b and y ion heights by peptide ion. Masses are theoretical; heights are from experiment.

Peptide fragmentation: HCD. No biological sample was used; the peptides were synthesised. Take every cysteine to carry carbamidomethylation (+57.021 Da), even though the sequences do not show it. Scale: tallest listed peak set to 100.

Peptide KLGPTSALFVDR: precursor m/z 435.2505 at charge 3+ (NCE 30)
175.1190	27 y1
195.1108	2 y3++
242.1863	1 b2
268.6450	8 y4++
290.1459	20 y2
299.2078	3 b3
325.1870	2 y5++
389.2143	51 y3
497.3082	2 b5
536.2827	100 y4
584.3402	15 b6
649.3668	27 y5
655.3774	49 b7
720.4039	5 y6
768.4614	15 b8
807.4359	2 y7
915.5298	1 b9

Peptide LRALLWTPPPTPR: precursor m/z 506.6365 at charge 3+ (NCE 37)
235.6397	9 y4++
270.1924	3 b2
272.1717	11 y2
284.1661	72 y5++
332.6925	43 y6++
341.2296	2 b3
454.3136	14 b4
470.2722	69 y4
567.3250	100 y5
567.3977	34 b5
664.3777	98 y6
753.4770	27 b6
765.4254	6 y7
854.5247	18 b7

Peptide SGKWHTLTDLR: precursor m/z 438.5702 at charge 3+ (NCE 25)
145.0608	6 b2
175.1190	4 y1
252.6425	1 y4++
273.1557	2 b3
288.2030	100 y2
298.6506	14 b5++
309.1845	1 y5++
349.1745	25 b6++
359.7083	3 y6++
403.2299	6 y3
405.7165	10 b7++
428.2378	5 y7++
456.2403	2 b8++
459.2350	2 b4
504.2776	44 y4
513.7538	42 b9++
521.2775	9 y8++
570.2958	1 b10++
585.3250	8 y9++
596.2939	14 b5
613.8356	10 y10++
617.3617	26 y5
697.3416	4 b6
718.4094	15 y6
810.4257	1 b7
855.4683	2 y7

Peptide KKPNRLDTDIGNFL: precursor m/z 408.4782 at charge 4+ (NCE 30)
129.1022	51 b2++
132.1019	90 y1
257.1972	12 b2
279.1703	11 y2
356.8647	10 b9+++
393.2133	2 y3
413.5666	2 b11+++
426.7561	3 b7++
534.7935	100 b9++
591.3355	34 b10++
619.8462	85 b11++
676.8677	61 b12++
1068.5796	4 b9

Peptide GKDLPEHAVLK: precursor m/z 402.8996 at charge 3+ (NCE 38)
147.1128	100 y1
186.1237	38 b2
256.1474	1 b5++
260.1969	48 y2
284.1843	15 y5++
301.1506	33 b3
320.6687	1 b6++
348.7056	1 y6++
359.2653	17 y3
389.1981	40 b7++
397.2320	39 y7++
414.2347	19 b4
424.7167	9 b8++
430.3024	26 y4
453.7740	1 y8++
474.2509	2 b9++
511.2875	2 b5
567.3613	21 y5
640.3301	10 b6
696.4039	11 y6
777.3890	3 b7
793.4567	15 y7
848.4261	2 b8
947.4945	1 b9

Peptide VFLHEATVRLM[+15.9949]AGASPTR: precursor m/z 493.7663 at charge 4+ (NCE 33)
175.1190	24 y1
187.1133	17 y3++
230.6293	8 y4++
247.1441	14 b2
276.1666	14 y2
373.2194	55 y3
438.5727	7 b11+++
460.2514	33 y4
497.2871	6 b4
504.9379	2 b14+++
531.2885	19 y5
538.2790	100 y15+++
538.2875	100 y10++
575.9737	9 y16+++
583.8376	3 b10++
587.8217	11 y11++
588.3100	19 y6
624.9965	22 y17+++
626.3297	7 b5
638.3455	26 y12++
657.3553	15 b11++
659.3471	10 y7
673.8641	63 y13++
692.8739	5 b12++
697.3668	12 b6
721.3846	16 b13++
738.3854	96 y14++
756.9032	3 b14++
806.9149	30 y15++

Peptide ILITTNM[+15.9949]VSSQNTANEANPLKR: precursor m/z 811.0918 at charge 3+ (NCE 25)
175.1190	7 y1
227.1754	100 b2
340.2595	16 b3
441.3072	9 b4
471.2618	2 y8++
506.7803	2 y9++
513.3508	8 y4
614.3256	3 y11++
627.3937	3 y5
721.8710	9 y13++
765.3870	43 y14++
814.9212	28 y15++
827.4734	3 y7
888.4389	17 y16++
941.5163	7 y8
945.4603	36 y17++
995.9842	38 y18++
1012.5534	6 y9
1046.5081	97 y19++
1076.5657	3 b10
1103.0500	58 y20++
1159.5920	7 y21++
1529.7666	3 y14

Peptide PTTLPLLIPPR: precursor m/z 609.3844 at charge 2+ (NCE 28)
175.1190	1 y1
199.1077	9 b2
272.1717	1 y2
300.1554	18 b3
369.2245	28 y3
403.2683	8 y7++
413.2395	18 b4
459.8104	2 y8++
482.3085	8 y4
510.2922	1 b5
595.3926	5 y5
623.3763	2 b6
708.4767	5 y6
736.4603	4 b7
805.5294	100 y7
849.5444	5 b8
918.6135	6 y8
1019.6612	15 y9
1120.7089	6 y10

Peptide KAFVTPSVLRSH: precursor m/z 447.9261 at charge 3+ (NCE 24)
156.0768	13 y1
200.1394	10 b2
243.1088	5 y2
256.6506	9 y4++
274.1656	3 b5++
306.1848	11 y5++
322.6920	1 b6++
347.2078	4 b3
349.7008	1 y6++
366.2080	7 b7++
398.2272	100 y7++
399.2099	18 y3
446.2762	27 b4
448.7511	49 y8++
498.2853	14 y9++
512.2939	64 y4
547.3239	37 b5
550.3348	6 b10++
571.8195	43 y10++
593.8508	11 b11++
607.3380	56 y11++
611.3624	27 y5
698.3944	27 y6
731.4086	19 b7
795.4471	61 y7
830.4771	6 b8
896.4948	15 y8
995.5632	4 y9

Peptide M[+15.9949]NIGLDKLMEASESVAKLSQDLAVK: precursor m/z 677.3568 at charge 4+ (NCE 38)
147.1128	57 y1
246.1812	47 y2
262.0856	100 b2
317.2183	37 y3
375.1697	52 b3
430.3024	34 y4
536.8217	14 y10++
629.8719	20 y12++
660.3021	17 b6
673.3879	14 y6
737.9092	16 y14++
760.4199	74 y7
773.4278	38 y15++
778.0858	18 y22+++
837.9491	38 y16++
873.5040	80 y8
901.4811	19 b8
903.4693	37 y17++
960.0114	24 y18++
1001.5990	38 y9
1072.6361	47 y10
1258.7366	19 y12

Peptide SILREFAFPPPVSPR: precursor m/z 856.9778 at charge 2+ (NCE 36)
175.1190	36 y1
201.1234	43 b2
272.1717	26 y2
359.2037	6 y3
470.3085	8 b4
555.3250	7 y5
652.3777	11 y6
700.3777	6 y12++
749.4304	93 y7
813.4617	8 y14++
817.4567	28 b7
896.4988	34 y8
964.5251	100 b8
967.5359	25 y9
1061.5779	11 b9
1114.6044	26 y10
1243.6470	34 y11

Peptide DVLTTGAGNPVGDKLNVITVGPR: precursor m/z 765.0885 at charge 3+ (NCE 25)
215.1026	74 b2
272.1717	1 y2
328.1867	43 b3
329.1932	13 y3
428.2560	3 y8++
428.2616	3 y4
429.2344	28 b4
529.3093	11 y5
548.8455	2 y10++
587.3035	4 b6
606.3589	1 y11++
634.8697	8 y12++
642.3933	12 y6
658.3406	6 b7
715.3621	2 b8
719.8804	1 b15++
732.9303	35 y14++
741.4617	4 y7
789.9517	11 y15++
818.4625	46 y16++
826.4361	3 b17++
829.4050	3 b9
853.9810	22 y17++
855.5047	9 y8
882.4918	99 y18++
882.9781	92 b18++
933.0156	94 y19++
933.5020	100 b19++
968.5887	3 y9
983.5394	94 y20++
1011.5469	1 b21++
1025.5262	2 b11
1040.0814	26 y21++
1268.7321	3 y12
1464.8533	1 y14

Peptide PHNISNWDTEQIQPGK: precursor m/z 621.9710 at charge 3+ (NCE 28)
147.1128	9 y1
204.1343	10 y2
235.1190	8 b2
301.1870	100 y3
349.1619	5 b3
425.2037	4 b7++
429.2456	9 y4
450.7429	6 y8++
462.2459	11 b4
482.7172	11 b8++
533.2410	12 b9++
542.3297	15 y5
549.2780	8 b5
597.7623	7 b10++
661.7916	22 b11++
663.3209	29 b6
670.3882	19 y6
718.3337	9 b12++
782.3630	6 b13++
799.4308	14 y7
849.4002	11 b7
900.4785	24 y8
964.4272	11 b8
1015.5055	14 y9
1194.5175	4 b10